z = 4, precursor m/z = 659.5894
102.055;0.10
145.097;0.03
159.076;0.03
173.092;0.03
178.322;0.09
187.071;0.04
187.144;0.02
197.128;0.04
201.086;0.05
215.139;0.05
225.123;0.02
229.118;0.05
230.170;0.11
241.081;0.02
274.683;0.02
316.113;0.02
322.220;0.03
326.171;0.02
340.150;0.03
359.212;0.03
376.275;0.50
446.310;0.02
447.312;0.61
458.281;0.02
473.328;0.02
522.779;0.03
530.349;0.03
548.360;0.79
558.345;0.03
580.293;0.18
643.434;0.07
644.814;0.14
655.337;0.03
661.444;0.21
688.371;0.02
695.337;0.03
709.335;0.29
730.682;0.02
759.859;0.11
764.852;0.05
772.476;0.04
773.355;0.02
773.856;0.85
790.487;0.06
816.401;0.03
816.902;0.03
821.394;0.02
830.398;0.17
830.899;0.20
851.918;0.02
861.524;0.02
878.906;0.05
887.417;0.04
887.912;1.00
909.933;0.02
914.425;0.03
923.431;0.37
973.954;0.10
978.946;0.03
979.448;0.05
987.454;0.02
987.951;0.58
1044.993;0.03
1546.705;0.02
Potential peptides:
- (+229.16)-EVTERAEDEEEIN(+0.98)AELTAK(+229.16) (very likely, 95%)
Error: +0.3 ppm; Matched intensity: 91%; Bond coverage: 15 of 18; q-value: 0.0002; Measured neutral mass: 2634.328 Da; Order taken from the database: T3-E4, R5-E7
Labelled peaks: 887.912 b13^2 | 773.856 b11^2 | 548.360 y3 | 447.312 y2 | 987.951 b15^2 | 376.275 y1 | 923.431 b14^2 | 709.335 b10^2 | 661.444 y4 | 830.899 b12^2 13C | 580.293 b8^2 | 830.398 b12^2 | 644.814 b9^2 | 230.170 cleaved tag | 102.055 imm E | 643.434 y4-H2O | 790.487 y5 | 201.086 internal AE | 215.139 internal LT | 764.852 b11-H2O^2 | 229.118 internal IN(+0.98) | 979.448 b15-H2O^2 13C | 878.906 b13-H2O^2 | 772.476 y5-H2O | 197.128 internal LT-H2O | 187.071 internal N(+0.98)A | 159.076 internal N(+0.98)A-CO | 322.220 y4-H2O^2 | 978.946 b15-H2O^2 | 145.097 internal TA-CO | 522.779 b7^2 | 173.092 internal TA | 359.212 b1 | 530.349 y3-H2O | 914.425 b14-H2O^2 | 655.337 precursor-NH3^4 | 1546.705 b11 | 316.113 internal AED | 851.918 y13-H2O^2 | 187.144 internal LT-CO | 274.683 y3^2 | 821.394 b12-H2O^2 | 458.281 b2 | 688.371 b4 | 861.524 y6

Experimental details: In terms of species, the sample is from Mus musculus. Sample conditions: strain: C57BL/6J; material: quadriceps muscle; extract: TiO2 phosphopeptide enrichment (acetyl-lysine flow-through); sex: female; mixed groups: young, aged, aged + Corylin, pooled reference. Proteins were subjected to digestion with trypsin. Mass spectrometer: Orbitrap Fusion Lumos.